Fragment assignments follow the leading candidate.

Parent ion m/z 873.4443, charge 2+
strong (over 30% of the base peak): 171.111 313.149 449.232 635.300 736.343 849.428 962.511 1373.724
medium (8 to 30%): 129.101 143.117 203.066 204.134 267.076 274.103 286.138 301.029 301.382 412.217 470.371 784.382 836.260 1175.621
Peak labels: y_2 at 204.134, y_5 at 449.232, y_7 at 635.300, y_8 at 736.343, y_9 at 849.428, y_10 at 962.511, y_12 at 1175.621, y_14 at 1373.724, b_2 at 171.111, b_3 at 286.138, b_8 at 784.382, y_1-H2O at 129.101, a_2 at 143.117, internal DS at 203.066, internal ADS at 274.103, internal PTN at 313.149, internal PTNV at 412.217
Best hit: VADSPTNVLITGESGTGK, secure, 99%
Theoretical neutral mass: 1744.8843 Da
Bond coverage: 10 of 17
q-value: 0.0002
Protein: Transcriptional regulatory protein ZraR (zraR, A0A0K2GHG5)
Protein's organism: Nitrospira moscoviensis
Precursor neutral mass: 1744.874 Da

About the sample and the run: The biological material was derived from Nitrospira moscoviensis. Experimental condition: run type: fraction series; strain: M-1; genome: NZ_CP011801.1; material: cells; medium: NOB mineral salts medium with nitrite; setting: membrane bioreactor, steady state; extract: soluble protein fraction, high pH reversed-phase fractionated; fraction: high pH fraction 3. Proteolysis was carried out with trypsin. The instrument was Q Exactive.